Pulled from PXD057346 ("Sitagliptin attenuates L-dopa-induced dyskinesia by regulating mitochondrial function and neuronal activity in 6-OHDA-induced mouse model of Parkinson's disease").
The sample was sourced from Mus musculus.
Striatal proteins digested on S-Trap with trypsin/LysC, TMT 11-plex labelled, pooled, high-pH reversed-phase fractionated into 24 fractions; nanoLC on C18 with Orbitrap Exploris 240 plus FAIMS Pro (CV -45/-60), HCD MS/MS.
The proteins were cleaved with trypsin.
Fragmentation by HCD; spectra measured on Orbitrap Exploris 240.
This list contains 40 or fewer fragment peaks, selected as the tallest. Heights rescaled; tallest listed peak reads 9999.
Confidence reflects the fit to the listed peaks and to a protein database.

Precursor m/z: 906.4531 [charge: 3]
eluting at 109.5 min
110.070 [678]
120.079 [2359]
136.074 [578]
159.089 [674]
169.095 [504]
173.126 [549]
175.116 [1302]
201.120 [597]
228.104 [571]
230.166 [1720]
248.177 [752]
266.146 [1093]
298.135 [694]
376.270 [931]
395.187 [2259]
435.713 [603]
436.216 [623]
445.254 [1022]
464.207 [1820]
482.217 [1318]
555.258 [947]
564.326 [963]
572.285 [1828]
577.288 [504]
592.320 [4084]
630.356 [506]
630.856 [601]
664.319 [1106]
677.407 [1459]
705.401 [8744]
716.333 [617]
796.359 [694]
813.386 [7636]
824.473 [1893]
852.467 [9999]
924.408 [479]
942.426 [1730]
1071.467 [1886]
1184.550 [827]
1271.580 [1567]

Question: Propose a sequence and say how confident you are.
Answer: {"[TMT6plex]-GASFLFPPAESLSLEEPGSPGGWR": "99%"}

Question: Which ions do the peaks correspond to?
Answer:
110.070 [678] none
120.079 [2359] imm. F
136.074 [578] none
159.089 [674] imm. W
169.095 [504] internal PA
173.126 [549] internal SL-CO
175.116 [1302] y1
201.120 [597] internal SL
228.104 [571] none
230.166 [1720] intact tag
248.177 [752] none
266.146 [1093] internal PPA
298.135 [694] internal PAE
376.270 [931] none
395.187 [2259] internal PPAE
435.713 [603] none
436.216 [623] none
445.254 [1022] b3
464.207 [1820] none
482.217 [1318] internal PPAES
555.258 [947] y5-NH3
564.326 [963] a4
572.285 [1828] y5
577.288 [504] none
592.320 [4084] b4
630.356 [506] none
630.856 [601] none
664.319 [1106] none
677.407 [1459] a5
705.401 [8744] b5
716.333 [617] y7
796.359 [694] y8-NH3
813.386 [7636] y8
824.473 [1893] a6
852.467 [9999] b6
924.408 [479] none
942.426 [1730] y9
1071.467 [1886] y10
1184.550 [827] y11
1271.580 [1567] y12

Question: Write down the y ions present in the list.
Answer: y1, y5, y7, y8, y9, y10, y11 and y12.